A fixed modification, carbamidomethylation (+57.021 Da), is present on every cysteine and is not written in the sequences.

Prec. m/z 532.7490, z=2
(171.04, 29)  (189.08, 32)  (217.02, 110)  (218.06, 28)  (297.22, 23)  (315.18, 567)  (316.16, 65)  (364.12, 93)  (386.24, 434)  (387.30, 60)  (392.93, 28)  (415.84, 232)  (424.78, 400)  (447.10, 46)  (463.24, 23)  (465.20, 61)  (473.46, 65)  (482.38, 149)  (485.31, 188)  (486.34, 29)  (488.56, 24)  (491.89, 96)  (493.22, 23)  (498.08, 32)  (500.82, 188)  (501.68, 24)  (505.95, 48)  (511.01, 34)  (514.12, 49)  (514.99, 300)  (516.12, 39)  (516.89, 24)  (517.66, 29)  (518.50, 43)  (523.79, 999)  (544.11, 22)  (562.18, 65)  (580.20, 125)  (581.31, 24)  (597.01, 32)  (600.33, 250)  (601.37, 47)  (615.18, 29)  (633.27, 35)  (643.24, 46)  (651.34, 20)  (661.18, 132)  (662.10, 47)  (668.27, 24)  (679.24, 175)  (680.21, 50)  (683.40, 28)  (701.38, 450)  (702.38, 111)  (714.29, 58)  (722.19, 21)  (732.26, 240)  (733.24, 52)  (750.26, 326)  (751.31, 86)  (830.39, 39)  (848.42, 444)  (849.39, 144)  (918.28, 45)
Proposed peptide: TDM(ox)TDVAPAK - firm, 99%
Modifications: oxidation on M3; Theoretical neutral mass: 1063.4856 Da; Error: -2.0 ppm; Bond coverage: 7 of 9; From protein: Cell envelope integrity protein Cei (cei, I6Y1I5); Location: 78-87; Organism: Mycobacterium tuberculosis; Measured neutral mass: 1063.483 Da; Residues whose order the peaks leave open: P8-K10
Explained peaks: 523.79 = precursor-H2O^2; 315.18 = y3; 701.38 = y7; 848.42 = y8; 386.24 = y4; 424.78 = y8^2; 750.26 = b7; 600.33 = y6; 732.26 = b7-H2O; 415.84 = y8-H2O^2; 485.31 = y5; 679.24 = b6; 482.38 = y9^2; 849.39 = y8 M+1; 661.18 = b6-H2O; 580.20 = b5; 702.38 = y7 M+1; 217.02 = b2; 364.12 = b3; 751.31 = b7 M+1; 562.18 = b5-H2O; 465.20 = b4; 387.30 = y4 M+1; 733.24 = b7-H2O M+1; 680.21 = b6 M+1; 601.37 = y6 M+1; 662.10 = b6-H2O M+1; 447.10 = b4-H2O; 830.39 = y8-H2O; 189.08 = a2; 486.34 = y5 M+1; 683.40 = y7-H2O; 581.31 = b5 M+1; 297.22 = y3-H2O

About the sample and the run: The biological material was derived from Mycobacterium tuberculosis variant bovis BCG. Sample details: strain: BCG; material: membrane vesicles; extract: SDS-PAGE in-gel tryptic digest. For digestion, trypsin was used. The mass spectrometer used for acquisition was LTQ Orbitrap Velos Pro. The fragment scans are low resolution (about ±0.5 m/z).